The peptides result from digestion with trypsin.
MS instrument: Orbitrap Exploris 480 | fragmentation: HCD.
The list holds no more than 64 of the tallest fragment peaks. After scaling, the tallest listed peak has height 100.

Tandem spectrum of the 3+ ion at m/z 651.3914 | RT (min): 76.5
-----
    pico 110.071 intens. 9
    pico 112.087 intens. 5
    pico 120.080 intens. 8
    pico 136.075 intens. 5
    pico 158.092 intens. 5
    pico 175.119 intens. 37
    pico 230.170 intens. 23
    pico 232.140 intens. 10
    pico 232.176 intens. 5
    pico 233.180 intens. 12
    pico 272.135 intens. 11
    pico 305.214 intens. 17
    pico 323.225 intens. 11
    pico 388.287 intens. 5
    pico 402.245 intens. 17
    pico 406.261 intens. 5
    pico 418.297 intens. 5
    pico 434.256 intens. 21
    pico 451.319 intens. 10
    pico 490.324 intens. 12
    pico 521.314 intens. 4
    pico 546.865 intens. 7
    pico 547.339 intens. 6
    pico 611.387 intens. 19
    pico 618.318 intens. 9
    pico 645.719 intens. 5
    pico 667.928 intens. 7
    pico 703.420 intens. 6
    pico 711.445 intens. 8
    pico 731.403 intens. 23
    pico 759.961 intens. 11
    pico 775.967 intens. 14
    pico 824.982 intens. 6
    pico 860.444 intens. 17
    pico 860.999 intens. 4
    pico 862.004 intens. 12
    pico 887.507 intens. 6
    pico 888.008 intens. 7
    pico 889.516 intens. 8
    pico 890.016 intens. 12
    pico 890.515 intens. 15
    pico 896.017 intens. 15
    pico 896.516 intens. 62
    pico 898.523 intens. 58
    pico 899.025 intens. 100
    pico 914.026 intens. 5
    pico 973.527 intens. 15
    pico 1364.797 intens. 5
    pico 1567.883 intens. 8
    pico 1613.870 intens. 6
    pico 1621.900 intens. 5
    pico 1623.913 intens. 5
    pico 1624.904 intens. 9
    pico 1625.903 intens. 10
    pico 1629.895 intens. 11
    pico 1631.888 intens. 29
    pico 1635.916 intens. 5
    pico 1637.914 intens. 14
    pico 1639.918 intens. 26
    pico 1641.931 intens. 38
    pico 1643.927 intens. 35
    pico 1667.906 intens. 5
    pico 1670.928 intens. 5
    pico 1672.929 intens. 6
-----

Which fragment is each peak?
y1 +R	175.119
y3 +LN	402.245
y5 +SE	618.318
y6 +I	731.403
y7 +E	860.444
y8 +I	973.527
y9(2+) +K[+304.2071]	703.420
y10(2+) +I	759.961
b1 +[+304.2071]-E	434.256
b2 +I	547.339
b3(2+) +K[+304.2071]	490.324
b4(2+) +I	546.865
b5(2+) +E	611.387
b6(2+) +I	667.928
b7(2+) +S	711.445
b8(2+) +E	775.967
y1-NH3	158.092
y2-NH3	272.135
a1	406.261
precursor-NH3(3+)	645.719
imm. R-NH3	112.087
whole tag	305.214

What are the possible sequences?
[+304.2071]-EIK[+304.2071]IEISELNR
Probability: 99%